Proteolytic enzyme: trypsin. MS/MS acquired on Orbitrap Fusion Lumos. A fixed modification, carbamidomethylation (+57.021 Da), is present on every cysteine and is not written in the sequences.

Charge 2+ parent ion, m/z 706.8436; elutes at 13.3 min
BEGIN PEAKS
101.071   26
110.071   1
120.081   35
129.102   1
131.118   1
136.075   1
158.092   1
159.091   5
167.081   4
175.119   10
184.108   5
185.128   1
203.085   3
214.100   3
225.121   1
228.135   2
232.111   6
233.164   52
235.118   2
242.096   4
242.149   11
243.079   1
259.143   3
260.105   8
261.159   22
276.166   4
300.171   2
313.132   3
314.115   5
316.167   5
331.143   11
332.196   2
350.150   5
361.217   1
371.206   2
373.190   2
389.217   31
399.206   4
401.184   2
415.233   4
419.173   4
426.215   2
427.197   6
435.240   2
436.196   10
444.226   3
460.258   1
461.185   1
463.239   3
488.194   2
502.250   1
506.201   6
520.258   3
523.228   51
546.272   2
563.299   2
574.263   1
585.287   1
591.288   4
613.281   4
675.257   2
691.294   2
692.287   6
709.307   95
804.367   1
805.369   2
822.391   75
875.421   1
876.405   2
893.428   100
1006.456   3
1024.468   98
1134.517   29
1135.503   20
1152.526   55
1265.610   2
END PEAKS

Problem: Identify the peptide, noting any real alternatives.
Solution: FLQMALWSCTR
Est. probability: 0.99

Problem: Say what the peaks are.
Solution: 175.119: y1, 276.166: y2, 436.196: y3, 523.228: y4, 709.307: y5, 822.391: y6, 893.428: y7, 1024.468: y8, 1152.526: y9, 1265.610: y10, 261.159: b2, 389.217: b3, 520.258: b4, 158.092: y1-17, 259.143: y2-17, 419.173: y3-17, 506.201: y4-17, 691.294: y5-18, 692.287: y5-17, 805.369: y6-17, 875.421: y7-18, 876.405: y7-17, 1006.456: y8-18, 1134.517: y9-18, 1135.503: y9-17, 371.206: b3-18, 502.250: b4-18, 574.263: b5-17, 233.164: a2, 185.128: internal-AL, 203.085: internal-MA, 232.111: internal-QM-28, 242.149: internal-LQ, 260.105: internal-QM, 300.171: internal-LW, 316.167: internal-MAL, 331.143: internal-QMA, 373.190: internal-LQM, 444.226: internal-LQMA, 101.071: imm(Q), 120.081: imm(F), 159.091: imm(W)

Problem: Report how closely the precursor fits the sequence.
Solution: The m/z calculates to 706.8443, so the error is -1.0 ppm.

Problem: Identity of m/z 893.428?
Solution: m/z 893.428: y7, the last 7 residues (ALWSCTR), charge 1+.

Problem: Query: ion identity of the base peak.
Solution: m/z 893.428, ion y7, the last 7 residues (ALWSCTR), charge 1+.